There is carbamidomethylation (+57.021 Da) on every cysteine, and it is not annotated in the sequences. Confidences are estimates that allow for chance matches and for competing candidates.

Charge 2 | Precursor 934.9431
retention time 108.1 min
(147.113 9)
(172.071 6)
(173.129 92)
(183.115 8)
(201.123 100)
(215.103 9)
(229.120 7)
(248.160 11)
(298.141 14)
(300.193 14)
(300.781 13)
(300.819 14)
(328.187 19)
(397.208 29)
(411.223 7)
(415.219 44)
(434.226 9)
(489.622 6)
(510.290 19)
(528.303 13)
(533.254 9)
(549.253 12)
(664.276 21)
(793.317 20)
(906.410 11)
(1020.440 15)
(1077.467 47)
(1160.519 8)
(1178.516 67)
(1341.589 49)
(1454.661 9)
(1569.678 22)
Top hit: SIVDLYTGNLEDDADTK
Certainty: confident
Formula: C79H125N19O33 | Precursor error: +1.6 ppm | Explained intensity: 91% | Backbone bonds with an ion: 14 of 16 | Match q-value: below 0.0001 | From protein: Endoplasmic reticulum oxidoreductase 1 beta (Ero1b, A0A8I6A3H1) | Residues: 324-340 | Protein's organism: Rattus norvegicus | Order not shown by the fragments: S1-I2, A14-D15
Explained peaks: 147.113 is y1; 172.071 is internal-GN; 173.129 is a2; 183.115 is b2-H2O; 201.123 is b2; 215.103 is internal-VD; 229.120 is internal-DL; 248.160 is y2; 300.193 is b3; 328.187 is internal-IVD; 397.208 is b4-H2O; 415.219 is b4; 434.226 is y4; 510.290 is b5-H2O; 528.303 is b5; 549.253 is y5; 664.276 is y6; 793.317 is y7; 906.410 is y8; 1020.440 is y9; 1077.467 is y10; 1160.519 is y11-H2O; 1178.516 is y11; 1341.589 is y12; 1454.661 is y13; 1569.678 is y14

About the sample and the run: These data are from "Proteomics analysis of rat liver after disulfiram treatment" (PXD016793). Sampled organism(s): Rattus norvegicus. Conditions of this sample: strain: Sprague-Dawley; material: liver; treatment: disulfiram; dose: 100 mg/kg body weight; medium: standard diet; time: 12 weeks. Cleaved with trypsin. Fragmentation: HCD; instrument: Q Exactive.